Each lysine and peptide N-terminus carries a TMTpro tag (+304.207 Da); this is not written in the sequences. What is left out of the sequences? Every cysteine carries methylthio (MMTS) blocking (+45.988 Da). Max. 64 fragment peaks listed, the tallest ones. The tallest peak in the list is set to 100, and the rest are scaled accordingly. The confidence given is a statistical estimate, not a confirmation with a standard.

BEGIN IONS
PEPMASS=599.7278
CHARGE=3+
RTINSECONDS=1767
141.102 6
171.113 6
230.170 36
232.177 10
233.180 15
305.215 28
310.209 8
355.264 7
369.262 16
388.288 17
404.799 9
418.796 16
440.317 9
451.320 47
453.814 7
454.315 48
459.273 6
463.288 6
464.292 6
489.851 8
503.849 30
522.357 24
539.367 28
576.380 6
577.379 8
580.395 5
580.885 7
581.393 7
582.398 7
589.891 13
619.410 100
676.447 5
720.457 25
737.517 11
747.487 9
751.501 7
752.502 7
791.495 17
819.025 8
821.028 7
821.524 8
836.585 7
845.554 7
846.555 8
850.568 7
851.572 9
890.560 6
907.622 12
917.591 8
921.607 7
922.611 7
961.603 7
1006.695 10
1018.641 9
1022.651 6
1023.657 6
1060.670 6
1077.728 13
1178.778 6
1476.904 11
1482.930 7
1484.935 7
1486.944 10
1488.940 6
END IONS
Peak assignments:
451.320  y1 +K
522.357  y2 +A
619.410  y3 +P
310.209  y3^2
720.457  y4 +T
791.495  y5 +A
890.560  y6 +V
961.603  y7 +A
1060.670  y8 +V
737.517  b1 +K
369.262  b1^2
836.585  b2 +V
418.796  b2^2
907.622  b3 +A
454.315  b3^2
1006.695  b4 +V
503.849  b4^2
1077.728  b5 +A
539.367  b5^2
1178.778  b6 +T
589.891  b6^2
580.885  b6-H2O^2
171.113  internal VA
305.215  cleaved tag
Putative peptide: KVAVATPAK [0.99]
Modifications: only the fixed ones
Calculated monoisotopic mass: 1796.1705 Da
Share of listed intensity explained: 59%
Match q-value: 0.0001
Organism: Homo sapiens
Measured neutral mass: 1796.162 Da

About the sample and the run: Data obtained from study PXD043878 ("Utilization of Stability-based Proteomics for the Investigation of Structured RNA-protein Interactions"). Sample from Homo sapiens. Conditions of this sample: strain: LNCaP; material: nuclear lysate. Digestion enzyme: trypsin. The mass spectrometer used was Orbitrap Exploris 480, with HCD as the fragmentation method.